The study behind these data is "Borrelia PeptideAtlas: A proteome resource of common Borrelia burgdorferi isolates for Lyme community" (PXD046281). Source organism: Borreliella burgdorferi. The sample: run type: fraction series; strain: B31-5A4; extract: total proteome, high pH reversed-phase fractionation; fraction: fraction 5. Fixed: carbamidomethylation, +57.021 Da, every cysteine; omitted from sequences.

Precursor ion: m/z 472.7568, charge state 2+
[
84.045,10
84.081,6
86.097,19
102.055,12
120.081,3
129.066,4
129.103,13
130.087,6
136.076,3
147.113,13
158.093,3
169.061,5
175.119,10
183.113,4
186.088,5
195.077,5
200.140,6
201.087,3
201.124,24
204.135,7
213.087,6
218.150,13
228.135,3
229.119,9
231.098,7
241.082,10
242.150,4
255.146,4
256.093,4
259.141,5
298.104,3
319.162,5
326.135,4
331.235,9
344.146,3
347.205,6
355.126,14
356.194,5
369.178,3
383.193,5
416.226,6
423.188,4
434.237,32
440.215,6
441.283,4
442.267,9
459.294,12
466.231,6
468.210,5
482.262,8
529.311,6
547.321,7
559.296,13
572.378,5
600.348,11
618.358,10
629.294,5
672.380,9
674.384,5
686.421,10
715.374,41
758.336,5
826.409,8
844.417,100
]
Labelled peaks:
* 84.05 = Imm-E-18
* 84.08 = Imm-K-17
* 86.10 = Imm-L/I
* 102.06 = Imm-E
* 129.07 = b2
* 129.10 = y1-18
* 130.09 = y1-17
* 147.11 = y1
* 200.14 = y2-18
* 201.12 = y2-17
* 218.15 = y2
* 331.24 = y3
* 355.13 = b4-18
* 441.28 = y4-18
* 442.27 = y4-17
* 459.29 = y4
* 468.21 = b5-18
* 572.38 = y5
Proposed peptides:
1. AGN(deam)EIQLAK | very high
PTMs: deamidation on N3
Formula: C40H69N11O15
Monoisotopic mass: 943.4975 Da
Mass error: +1.7 ppm
Share of listed intensity explained: 30%
Observed mass: 943.499 Da
Order not shown by the fragments: A1-G2, N3-E4